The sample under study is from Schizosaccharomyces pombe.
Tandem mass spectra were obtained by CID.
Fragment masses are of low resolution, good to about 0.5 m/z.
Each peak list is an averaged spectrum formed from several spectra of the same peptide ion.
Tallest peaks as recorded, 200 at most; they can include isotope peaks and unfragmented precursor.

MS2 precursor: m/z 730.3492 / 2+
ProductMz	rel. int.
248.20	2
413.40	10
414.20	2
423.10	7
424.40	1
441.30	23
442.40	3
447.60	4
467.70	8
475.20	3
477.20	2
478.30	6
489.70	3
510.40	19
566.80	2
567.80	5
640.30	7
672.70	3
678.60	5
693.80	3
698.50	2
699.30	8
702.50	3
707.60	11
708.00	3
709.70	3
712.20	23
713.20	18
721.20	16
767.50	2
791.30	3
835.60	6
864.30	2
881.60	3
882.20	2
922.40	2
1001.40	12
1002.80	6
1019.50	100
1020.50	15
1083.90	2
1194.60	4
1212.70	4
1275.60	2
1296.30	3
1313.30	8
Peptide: Q[-17.0265]ESLPSQQTTETK [99%]
Modified residues: cyclisation to pyroglutamate on Q1; Monoisotopic mass: 1458.6838 Da; Share of listed intensity explained: 59%; Bonds covered: 6 of 12; Protein match: Oxysterol-binding protein homolog C2F12.05c (SPBC2F12.05c, O14340); Stretches of unproven order: Q1-L4, P5-S6, T10-E11, T12-K13
Peak labels: y2 248.20, a4 413.40, b4-NH3 424.40, b4 441.30, b4 13C 442.40, y4 478.30, a5 or y9++ 510.40, y6 707.60, prec-H2O++ 721.20, y7 835.60, b8 881.60, y9 1019.50, y9 13C 1020.50, b11-H2O 1194.60, b11 1212.70